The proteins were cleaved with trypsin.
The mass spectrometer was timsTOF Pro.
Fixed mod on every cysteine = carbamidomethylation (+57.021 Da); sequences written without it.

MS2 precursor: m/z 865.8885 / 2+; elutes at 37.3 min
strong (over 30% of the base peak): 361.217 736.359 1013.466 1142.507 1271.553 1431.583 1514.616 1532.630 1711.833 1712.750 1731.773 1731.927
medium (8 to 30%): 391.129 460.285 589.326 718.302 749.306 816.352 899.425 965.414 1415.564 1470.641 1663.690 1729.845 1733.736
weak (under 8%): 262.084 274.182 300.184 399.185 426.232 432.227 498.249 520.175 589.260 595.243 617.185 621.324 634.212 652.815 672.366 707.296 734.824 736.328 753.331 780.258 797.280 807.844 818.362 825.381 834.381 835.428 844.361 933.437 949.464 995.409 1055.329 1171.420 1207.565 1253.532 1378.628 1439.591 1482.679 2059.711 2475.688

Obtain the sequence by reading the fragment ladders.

Neutral mass 1729.762 Da (precursor m/z 865.8885, 2+).

Reading the y ions from the C-terminus, with water plus a proton (19.018) as the start:
y(n) 361.217: +342.199 = a gap that fits R + W (order open)
y(n) 460.285: +99.068 = V
y(n) 589.326: +129.041 = E
y(n) 736.359: +147.033 = M(+15.99)
y(n) 899.425: +163.066 = Y
y(n) 1013.466: +114.041 = N
y(n) 1142.507: +129.041 = E
y(n) 1271.553: +129.046 = E
y(n) 1431.583: +160.030 = C(+57.02)
y(n) 1532.630: +101.047 = T
Delta mass, final y ion to intact peptide (MH+): 198.14 = a gap consistent with V + V

We read the b series from the N-terminus, starting from a proton (1.007):
b(n) 589.260: +588.253 = unidentified residues
b(n) 718.302: +129.042 = E
b(n) 995.409: +277.107 = a gap that fits N + Y (order open)

So far the sequence reads [198.14]TCEENYM(ox)EV[342.199], with masses in place of the unread parts.

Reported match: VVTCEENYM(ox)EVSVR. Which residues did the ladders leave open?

VV accounts for the 198.14 gap (calc. 198.137).
SVR accounts for the 342.199 gap (calc. 342.202).
Whole peptide: calculated 1729.765 Da, measured 1729.762.

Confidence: 99%
Peak identities: 262.08 (TC internal), 361.22 (y3), 391.13 (TCE internal), 460.29 (y4), 589.26 (b5), 589.33 (y5), 672.37 (y6-CH4SO), 718.30 (b6), 736.36 (y6), 807.84 (y13-NH3++), 816.35 (y13++), 835.43 (y7-CH4SO), 899.43 (y7), 949.46 (y8-CH4SO), 995.41 (b8), 1013.47 (y8), 1142.51 (y9), 1253.53 (y10-H2O), 1271.55 (y10), 1431.58 (y11), 1514.62 (y12-H2O), 1532.63 (y12)